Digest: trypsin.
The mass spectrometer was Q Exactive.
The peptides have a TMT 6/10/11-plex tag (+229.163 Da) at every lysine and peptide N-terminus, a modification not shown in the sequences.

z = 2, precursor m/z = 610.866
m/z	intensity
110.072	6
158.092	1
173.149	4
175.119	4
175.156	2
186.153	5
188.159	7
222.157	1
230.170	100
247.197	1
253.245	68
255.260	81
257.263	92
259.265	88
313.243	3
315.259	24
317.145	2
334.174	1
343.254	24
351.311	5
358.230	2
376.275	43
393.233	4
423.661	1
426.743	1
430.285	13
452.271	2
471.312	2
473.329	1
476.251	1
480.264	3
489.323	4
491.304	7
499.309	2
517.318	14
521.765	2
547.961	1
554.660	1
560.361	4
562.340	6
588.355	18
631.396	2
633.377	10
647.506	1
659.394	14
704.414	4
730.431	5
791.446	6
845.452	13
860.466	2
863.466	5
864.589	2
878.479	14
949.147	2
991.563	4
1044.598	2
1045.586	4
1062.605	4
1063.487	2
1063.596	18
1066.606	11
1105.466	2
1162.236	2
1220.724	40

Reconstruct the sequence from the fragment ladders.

The neutral mass of the precursor (m/z 610.866, 2+) is 1219.717 Da.

y ladder, read from the C-terminal end, beginning with water plus a proton (19.018):
y1 376.275: +357.257 = K(+229.16)
y2 491.304: +115.029 = D
y3 562.340: +71.036 = A
y4 633.377: +71.037 = A
y5 704.414: +71.037 = A
y6 791.446: +87.032 = S
y7 878.479: +87.033 = S
From the last y ion to the intact peptide (MH+): 342.25 = L/I with the terminal +229.16

Reading from the N-terminal end, the b series starts at a proton (1.007):
b1 343.254: +342.247 = L/I with the terminal +229.16
b2 430.285: +87.031 = S
b3 517.318: +87.033 = S
b4 588.355: +71.037 = A
b5 659.394: +71.039 = A
b6 730.431: +71.037 = A
b7 845.452: +115.021 = D
What is left from the last b ion to MH+ less water: 357.26 = K(+229.16)

The sequence assigned to this spectrum is ISSAAADK, and its computed mass is 1219.718 Da. The mass differences alone cannot distinguish L from I.

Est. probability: 99%
Fragment annotation:
376.275,y1 +K
491.304,y2 +D
562.340,y3 +A
633.377,y4 +A
704.414,y5 +A
791.446,y6 +S
878.479,y7 +S
343.254,b1 +I
430.285,b2 +S
517.318,b3 +S
588.355,b4 +A
659.394,b5 +A
730.431,b6 +A
845.452,b7 +D
860.466,y7-H2O
499.309,b3-H2O
315.259,a1
489.323,a3
560.361,a4
631.396,a5
1220.724,parent
317.145,internal SSAA
230.170,cleaved tag